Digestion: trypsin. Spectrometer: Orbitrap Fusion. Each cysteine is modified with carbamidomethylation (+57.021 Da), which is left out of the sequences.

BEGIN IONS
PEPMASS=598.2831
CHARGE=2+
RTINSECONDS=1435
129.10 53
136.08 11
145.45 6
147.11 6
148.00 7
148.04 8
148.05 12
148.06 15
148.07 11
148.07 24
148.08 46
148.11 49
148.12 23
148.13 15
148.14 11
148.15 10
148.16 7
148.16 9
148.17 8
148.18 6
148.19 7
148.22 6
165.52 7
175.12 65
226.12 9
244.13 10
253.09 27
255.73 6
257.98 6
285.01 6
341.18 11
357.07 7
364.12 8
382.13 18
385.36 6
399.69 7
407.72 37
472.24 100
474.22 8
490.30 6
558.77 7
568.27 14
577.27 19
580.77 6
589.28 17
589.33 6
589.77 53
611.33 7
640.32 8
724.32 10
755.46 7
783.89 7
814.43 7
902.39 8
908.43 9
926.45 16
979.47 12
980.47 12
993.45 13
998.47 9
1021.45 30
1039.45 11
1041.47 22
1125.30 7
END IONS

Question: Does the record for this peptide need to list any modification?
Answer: No, none to report.

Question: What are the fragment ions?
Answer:
y1+ +R	175.12
y6+	814.43
y6++	407.72
y7++ +E	472.24
b2+ +HD	253.09
b3+ +E	382.13
b5+ +WR	724.32
b8+ +PAE	1021.45
y5-NH3+	611.33
y7-NH3+	926.45
y8-NH3+	1041.47
b3-H2O+	364.12
a8+	993.45
prec-H2O++	589.28
prec-NH3++	589.77

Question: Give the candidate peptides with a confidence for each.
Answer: HDEWRPAER (90%)

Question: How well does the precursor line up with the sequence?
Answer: Calculation gives m/z 598.2838, hence an error of -1.1 ppm.

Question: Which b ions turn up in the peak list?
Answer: b2, b3, b5 and b8.

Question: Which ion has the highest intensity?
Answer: The identity of the m/z 472.24 peak is y7++: the last 7 residues (EWRPAER), charge 2+.